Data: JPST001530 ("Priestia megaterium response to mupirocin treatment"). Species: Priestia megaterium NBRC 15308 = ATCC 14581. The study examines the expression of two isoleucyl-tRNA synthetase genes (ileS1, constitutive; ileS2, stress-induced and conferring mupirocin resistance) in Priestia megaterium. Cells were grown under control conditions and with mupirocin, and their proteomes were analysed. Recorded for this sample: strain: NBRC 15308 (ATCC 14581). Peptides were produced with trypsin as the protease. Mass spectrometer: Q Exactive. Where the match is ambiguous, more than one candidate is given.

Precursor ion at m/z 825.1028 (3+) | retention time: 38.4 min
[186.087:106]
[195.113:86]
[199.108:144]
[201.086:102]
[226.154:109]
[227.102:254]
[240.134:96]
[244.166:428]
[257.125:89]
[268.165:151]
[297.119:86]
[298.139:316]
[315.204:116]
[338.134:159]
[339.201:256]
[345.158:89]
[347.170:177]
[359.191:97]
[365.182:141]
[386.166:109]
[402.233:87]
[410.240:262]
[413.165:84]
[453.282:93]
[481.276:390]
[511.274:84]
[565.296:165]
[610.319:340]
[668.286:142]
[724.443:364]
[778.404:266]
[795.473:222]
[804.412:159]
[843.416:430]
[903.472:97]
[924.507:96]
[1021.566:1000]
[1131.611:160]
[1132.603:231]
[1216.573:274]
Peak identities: y11 at 1021.566 | b9 at 843.416 | y2 at 244.166 | internal PVAAAA at 481.276 | y8 at 724.443 | internal PPSTVQ at 610.319 | internal PEA at 298.139 | internal PVAAA at 410.240 | internal APVA at 339.201 | internal PE at 227.102 | y12-NH3 at 1132.603 | y9 at 795.473 | internal PEAPVA at 565.296 | y12-H2O at 1131.611 | internal APV at 268.165 | internal TP at 199.108 | y3 at 315.204 | b5 at 386.166 | y2-H2O at 226.154 | b3 at 186.087 | internal AE at 201.086 | internal KET at 359.191 | y10 at 924.507 | internal AAP at 240.134 | b4 at 257.125 | internal PP at 195.113
Matches:
- GGAAEVKETPPSTVQPEAPVAAAAPK (confidence 90%)
Modified residues: none; Chemical formula: C108H177N29O37; Precursor mass error: +0.2 ppm; Share of listed intensity explained: 76%; Backbone bonds with an ion: 10 of 25